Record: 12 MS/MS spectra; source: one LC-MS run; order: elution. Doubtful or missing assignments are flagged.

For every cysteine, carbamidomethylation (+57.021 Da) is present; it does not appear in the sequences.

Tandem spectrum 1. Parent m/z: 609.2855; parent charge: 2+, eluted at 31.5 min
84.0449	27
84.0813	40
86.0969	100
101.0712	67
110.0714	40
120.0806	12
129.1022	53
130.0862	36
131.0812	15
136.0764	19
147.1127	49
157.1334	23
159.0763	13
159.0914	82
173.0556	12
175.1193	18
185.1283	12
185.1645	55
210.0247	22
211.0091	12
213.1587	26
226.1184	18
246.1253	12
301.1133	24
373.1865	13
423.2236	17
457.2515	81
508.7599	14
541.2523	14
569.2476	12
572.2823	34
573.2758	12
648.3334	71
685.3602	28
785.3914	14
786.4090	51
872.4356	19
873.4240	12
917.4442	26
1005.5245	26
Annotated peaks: y1 175.1193, y4 457.2515, y5 572.2823, y6 685.3602, y7 786.4090, y8 917.4442, b2 173.0556, b3 301.1133, immonium Q-NH3 84.0449, immonium L/I 86.0969, immonium Q 101.0712
Proposed sequence: GDQMTLDGPQR (99%)

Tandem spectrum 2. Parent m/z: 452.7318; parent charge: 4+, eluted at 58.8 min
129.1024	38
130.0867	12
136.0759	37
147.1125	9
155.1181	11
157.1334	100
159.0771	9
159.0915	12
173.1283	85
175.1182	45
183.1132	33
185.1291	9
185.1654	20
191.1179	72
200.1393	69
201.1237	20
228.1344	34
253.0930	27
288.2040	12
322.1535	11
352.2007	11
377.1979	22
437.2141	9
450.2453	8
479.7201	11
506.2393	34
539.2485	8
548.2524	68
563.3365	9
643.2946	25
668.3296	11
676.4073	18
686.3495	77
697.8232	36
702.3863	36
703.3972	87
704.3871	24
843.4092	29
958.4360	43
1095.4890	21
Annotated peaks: y1 175.1182, y3 377.1979, y4 506.2393, y5 643.2946, y5++ 322.1535, y7 843.4092, y8 958.4360, y8++ 479.7201, y9 1095.4890, y9++ 548.2524, y12++ 697.8232, b2 185.1291, y9-H2O++ 539.2485, a2 157.1334, internal-DAIH 437.2141
Proposed sequence: ALNLDAIHDTVHEMAR at M+2 (98%)

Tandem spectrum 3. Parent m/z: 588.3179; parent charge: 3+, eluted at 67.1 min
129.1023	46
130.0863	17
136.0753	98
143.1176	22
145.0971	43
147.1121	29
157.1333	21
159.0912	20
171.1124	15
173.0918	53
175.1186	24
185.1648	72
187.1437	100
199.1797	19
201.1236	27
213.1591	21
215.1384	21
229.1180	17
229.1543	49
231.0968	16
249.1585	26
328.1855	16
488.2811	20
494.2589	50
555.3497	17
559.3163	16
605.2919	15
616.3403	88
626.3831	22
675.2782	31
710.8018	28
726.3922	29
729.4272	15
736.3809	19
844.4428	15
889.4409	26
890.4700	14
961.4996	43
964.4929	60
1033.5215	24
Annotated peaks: y1 175.1186, y4 488.2811, y5 559.3163, y6 616.3403, y7 729.4272, y8 844.4428, b5 555.3497, b6 626.3831, b9 1033.5215, immonium Y 136.0753
Proposed sequence: KAELIAYEDLGAEALR at M+1 (99%)

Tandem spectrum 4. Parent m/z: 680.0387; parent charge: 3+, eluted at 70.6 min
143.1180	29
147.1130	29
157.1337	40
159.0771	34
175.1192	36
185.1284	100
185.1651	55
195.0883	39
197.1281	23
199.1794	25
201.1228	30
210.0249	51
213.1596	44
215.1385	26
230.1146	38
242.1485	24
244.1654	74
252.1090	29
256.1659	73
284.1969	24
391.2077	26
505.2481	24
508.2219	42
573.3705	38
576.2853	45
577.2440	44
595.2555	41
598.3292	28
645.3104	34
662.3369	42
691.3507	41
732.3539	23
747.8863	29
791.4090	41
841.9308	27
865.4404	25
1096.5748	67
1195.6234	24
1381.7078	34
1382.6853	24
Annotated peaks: y1 175.1192, y5 573.3705, y10 1096.5748, y11 1195.6234, y11++ 598.3292, y13 1381.7078, y13++ 691.3507, y14++ 747.8863, y15++ 791.4090, y16++ 841.9308, b2 185.1284, b3 256.1659, a2 157.1337, internal-AAV 242.1485
Proposed sequence: IAAVTSLGEVGDDHVTALIR at M+1 (99%)

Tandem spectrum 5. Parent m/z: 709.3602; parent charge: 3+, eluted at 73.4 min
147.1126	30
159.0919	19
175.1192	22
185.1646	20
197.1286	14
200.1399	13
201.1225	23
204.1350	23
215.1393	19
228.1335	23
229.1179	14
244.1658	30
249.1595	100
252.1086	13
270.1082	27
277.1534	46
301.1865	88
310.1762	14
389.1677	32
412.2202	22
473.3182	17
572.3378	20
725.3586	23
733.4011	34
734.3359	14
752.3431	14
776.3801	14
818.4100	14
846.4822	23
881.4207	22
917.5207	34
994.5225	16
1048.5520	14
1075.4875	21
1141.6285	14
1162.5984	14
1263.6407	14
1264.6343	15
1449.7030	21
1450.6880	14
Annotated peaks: y1 147.1126, y2 204.1350, y3 301.1865, b2 252.1086, b6 752.3431, y4-H2O 412.2202, b6-H2O 734.3359, immonium W 159.0919
Proposed sequence: HNNWSITTDDGINLLEPGK at M+2 (70%); or none of these (30%)

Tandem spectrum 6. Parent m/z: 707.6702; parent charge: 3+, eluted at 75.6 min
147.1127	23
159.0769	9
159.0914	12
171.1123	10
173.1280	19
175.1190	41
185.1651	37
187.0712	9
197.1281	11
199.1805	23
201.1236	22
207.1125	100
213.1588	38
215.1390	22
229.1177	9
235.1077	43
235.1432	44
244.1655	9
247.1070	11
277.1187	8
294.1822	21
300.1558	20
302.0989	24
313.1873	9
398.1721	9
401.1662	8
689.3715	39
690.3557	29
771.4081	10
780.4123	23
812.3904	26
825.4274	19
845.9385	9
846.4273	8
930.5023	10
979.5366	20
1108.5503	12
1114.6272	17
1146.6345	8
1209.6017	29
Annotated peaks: y1 147.1127, y2 294.1822, y9 1108.5503, y10 1209.6017, y14++ 812.3904, b2 235.1077, b3 398.1721, a2 207.1125, internal-GED 302.0989, internal-VGED 401.1662
Proposed sequence: SFYVGEDITEEDIKAEFK at M+1 (90%)

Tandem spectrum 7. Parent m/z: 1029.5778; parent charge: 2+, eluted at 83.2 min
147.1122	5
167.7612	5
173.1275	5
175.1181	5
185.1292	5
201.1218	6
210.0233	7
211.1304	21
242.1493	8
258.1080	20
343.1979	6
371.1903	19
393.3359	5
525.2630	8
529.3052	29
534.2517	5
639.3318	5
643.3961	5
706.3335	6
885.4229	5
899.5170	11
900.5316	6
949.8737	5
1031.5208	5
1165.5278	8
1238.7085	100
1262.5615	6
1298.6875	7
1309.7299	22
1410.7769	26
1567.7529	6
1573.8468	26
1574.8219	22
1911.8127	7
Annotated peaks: y1 175.1181, y5 529.3052, y9 899.5170, y12 1238.7085, y13 1309.7299, y14 1410.7769, y15 1573.8468, b2 185.1292, b3 242.1493, b4 371.1903, b13-H2O 1298.6875, a4 343.1979, internal-TV-CO 173.1275, internal-TV 201.1218, internal-AGE 258.1080
Proposed sequence: IAGEIYTAPLEGTVLPGVTR at M+1 (99%)

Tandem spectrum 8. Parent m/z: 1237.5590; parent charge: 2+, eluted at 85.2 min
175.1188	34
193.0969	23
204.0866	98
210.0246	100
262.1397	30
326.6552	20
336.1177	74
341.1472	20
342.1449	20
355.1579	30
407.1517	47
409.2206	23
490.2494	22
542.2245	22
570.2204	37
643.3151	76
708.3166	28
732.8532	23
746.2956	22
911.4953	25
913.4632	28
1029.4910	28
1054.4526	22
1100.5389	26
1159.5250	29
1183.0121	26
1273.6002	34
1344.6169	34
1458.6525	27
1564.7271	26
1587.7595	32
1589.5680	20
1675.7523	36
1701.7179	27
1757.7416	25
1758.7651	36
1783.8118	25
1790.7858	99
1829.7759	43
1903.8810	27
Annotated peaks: y1 175.1188, y3 409.2206, y5 643.3151, y9 1159.5250, y12 1458.6525, y15 1758.7651, y16 1829.7759, b17 1701.7179, b4-H2O 355.1579
Proposed sequence: DVSAAAEAGN(deam)QDAINCLEAYAYR at M+1 (30%); or DVSAAAEAGNQDAIN(deam)CLEAYAYR at M+1 (20%); or DVSAAAEAGNQ(deam)DAINCLEAYAYR at M+1 (10%); or none of these (40%)

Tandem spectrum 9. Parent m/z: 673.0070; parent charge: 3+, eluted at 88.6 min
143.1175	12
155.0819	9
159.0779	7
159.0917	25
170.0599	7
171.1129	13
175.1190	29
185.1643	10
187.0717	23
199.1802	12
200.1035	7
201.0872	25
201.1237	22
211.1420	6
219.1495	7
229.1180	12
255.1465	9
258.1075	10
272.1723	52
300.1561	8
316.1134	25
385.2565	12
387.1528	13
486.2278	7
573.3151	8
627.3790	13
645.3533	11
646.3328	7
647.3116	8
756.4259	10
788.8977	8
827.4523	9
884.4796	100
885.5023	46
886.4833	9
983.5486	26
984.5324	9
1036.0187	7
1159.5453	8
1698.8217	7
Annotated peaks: y1 175.1190, y2 272.1723, y3 385.2565, y5 627.3790, y6 756.4259, y7 827.4523, y8 884.4796, y9 983.5486, b2 187.0717, b3 316.1134, b4 387.1528, b5 486.2278, y2-NH3 255.1465, a2 159.0779, internal-AV-CO 143.1175, internal-AV 171.1129, internal-AAG 200.1035, internal-EA 201.0872, internal-IP 211.1420, internal-GAE 258.1075, internal-EAV 300.1561
Proposed sequence: ADEAVAAGAEFVGAEELIPR at M+2 (99%)

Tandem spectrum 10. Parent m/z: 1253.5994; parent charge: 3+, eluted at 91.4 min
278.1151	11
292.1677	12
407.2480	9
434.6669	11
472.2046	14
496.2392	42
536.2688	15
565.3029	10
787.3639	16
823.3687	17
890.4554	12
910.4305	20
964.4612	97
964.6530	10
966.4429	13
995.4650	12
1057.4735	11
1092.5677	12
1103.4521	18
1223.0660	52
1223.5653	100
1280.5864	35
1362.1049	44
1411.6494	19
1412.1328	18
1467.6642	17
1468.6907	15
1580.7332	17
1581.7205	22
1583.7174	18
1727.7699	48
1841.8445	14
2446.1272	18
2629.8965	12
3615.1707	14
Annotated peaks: y4 496.2392, y8 964.4612, y9 1092.5677, y13 1580.7332, y14 1727.7699, y20++ 1223.0660, y21++ 1280.5864, y22++ 1362.1049, y23++ 1411.6494, b8 823.3687, y20++ isotope 1223.5653
Proposed sequence: YGITGTTEIVYN(deam)PSYEQLFEEETKPELEGYEK at M+1 (45%); or YGITGTTEIVYNPSYEQ(deam)LFEEETKPELEGYEK at M+1 (40%)

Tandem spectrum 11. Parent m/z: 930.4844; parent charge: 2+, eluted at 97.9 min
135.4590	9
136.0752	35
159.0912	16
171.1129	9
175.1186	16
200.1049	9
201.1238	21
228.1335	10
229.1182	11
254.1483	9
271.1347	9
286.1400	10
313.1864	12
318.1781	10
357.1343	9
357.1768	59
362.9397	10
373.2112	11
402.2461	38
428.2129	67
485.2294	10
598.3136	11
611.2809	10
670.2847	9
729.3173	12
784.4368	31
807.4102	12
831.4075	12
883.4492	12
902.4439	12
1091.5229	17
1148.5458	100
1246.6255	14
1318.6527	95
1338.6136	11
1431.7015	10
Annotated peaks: y1 175.1186, y3 402.2461, y7 784.4368, y9 1091.5229, y10 1148.5458, y12 1318.6527, b2 229.1182, b3 357.1768, b4 428.2129, b6 598.3136, y15-NH3++ 807.4102, a2 201.1238, internal-LG 171.1129, internal-LN 228.1335, internal-IQA 313.1864
Proposed sequence: DIQALGIGCFGPIDLNR at M+1 (99%)

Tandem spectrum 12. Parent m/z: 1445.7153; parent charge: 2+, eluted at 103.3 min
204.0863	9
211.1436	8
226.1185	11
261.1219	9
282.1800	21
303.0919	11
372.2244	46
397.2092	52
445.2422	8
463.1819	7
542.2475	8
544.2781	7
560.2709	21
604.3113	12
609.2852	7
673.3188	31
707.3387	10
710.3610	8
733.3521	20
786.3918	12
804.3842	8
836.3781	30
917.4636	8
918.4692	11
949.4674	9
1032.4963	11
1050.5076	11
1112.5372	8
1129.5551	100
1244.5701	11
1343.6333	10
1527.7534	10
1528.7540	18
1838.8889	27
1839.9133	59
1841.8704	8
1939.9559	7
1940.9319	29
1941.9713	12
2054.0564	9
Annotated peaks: y3 372.2244, y5 604.3113, y6 733.3521, y7 804.3842, y8 917.4636, y9 1032.4963, y10 1129.5551, y11 1244.5701, y12 1343.6333, y14 1527.7534, y17 1838.8889, y18 1939.9559, b2 261.1219, b4 445.2422, b5 560.2709, b6 707.3387, b7 836.3781, b8 949.4674, b9 1050.5076, y7-H2O 786.3918, y10-NH3 1112.5372, b5-H2O 542.2475, internal-PL 211.1436, internal-PQ 226.1185, internal-PLA 282.1800, internal-PLAD 397.2092, internal-ADFE 463.1819, internal-PLADFE 673.3188, y8 isotope 918.4692, y14 isotope 1528.7540
Proposed sequence: YPLADFEITPDVAIVDPDLAETMPQK at M+2 (99%)

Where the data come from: Enzymatic digestion was performed using trypsin. For these measurements the instrument was Q Exactive HF.